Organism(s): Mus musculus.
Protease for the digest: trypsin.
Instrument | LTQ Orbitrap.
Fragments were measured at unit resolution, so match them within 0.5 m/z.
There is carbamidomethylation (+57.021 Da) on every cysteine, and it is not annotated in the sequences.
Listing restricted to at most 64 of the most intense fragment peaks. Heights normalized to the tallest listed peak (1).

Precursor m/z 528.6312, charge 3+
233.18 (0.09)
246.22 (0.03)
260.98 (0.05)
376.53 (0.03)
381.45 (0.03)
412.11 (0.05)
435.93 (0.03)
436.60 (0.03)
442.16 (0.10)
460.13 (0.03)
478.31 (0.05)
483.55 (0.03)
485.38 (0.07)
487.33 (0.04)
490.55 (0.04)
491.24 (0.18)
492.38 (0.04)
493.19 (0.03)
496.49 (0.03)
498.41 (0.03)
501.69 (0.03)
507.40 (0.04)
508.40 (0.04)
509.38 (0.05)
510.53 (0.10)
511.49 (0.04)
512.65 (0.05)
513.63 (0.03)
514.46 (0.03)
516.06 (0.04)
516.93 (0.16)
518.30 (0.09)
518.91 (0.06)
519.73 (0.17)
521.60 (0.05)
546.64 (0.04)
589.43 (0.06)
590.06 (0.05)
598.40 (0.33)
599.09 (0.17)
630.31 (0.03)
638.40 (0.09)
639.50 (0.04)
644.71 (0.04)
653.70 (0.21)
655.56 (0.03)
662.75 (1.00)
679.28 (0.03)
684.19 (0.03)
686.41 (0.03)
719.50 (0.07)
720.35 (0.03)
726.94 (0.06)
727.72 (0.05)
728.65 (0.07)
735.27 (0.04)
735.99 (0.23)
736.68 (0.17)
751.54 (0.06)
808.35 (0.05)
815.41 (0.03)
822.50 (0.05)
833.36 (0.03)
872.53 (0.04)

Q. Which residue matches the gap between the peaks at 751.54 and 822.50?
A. The match is alanine (A): gap 70.96, residue mass 71.04.

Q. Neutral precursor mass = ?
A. Multiplying (m/z − 1.00728) by 3 gives a neutral mass of 1582.872 Da.

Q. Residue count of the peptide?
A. It has 14 residues.

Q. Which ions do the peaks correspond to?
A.
- a2, 233.18
- y12+++, 442.16
- y4, 509.38
- y11++, 598.40
- y5, 638.40
- y5 13C, 639.50
- y12-H2O++, 653.70
- y12++, 662.75
- y13++, 735.99
- y6, 751.54
- y7, 822.50
- b8, 833.36

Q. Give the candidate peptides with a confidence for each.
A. IFKSQGTALEKYAK
How sure: firm
Could also be: none in contention

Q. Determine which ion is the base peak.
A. m/z 662.75 corresponds to y12++, i.e. the last 12 residues (KSQGTALEKYAK), charge 2+.

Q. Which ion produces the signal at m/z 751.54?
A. m/z 751.54 is labelled y6, which refers to the last 6 residues (LEKYAK), charge 1+.

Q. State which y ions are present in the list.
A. y4, y5, y6, y7, y11, y12 and y13.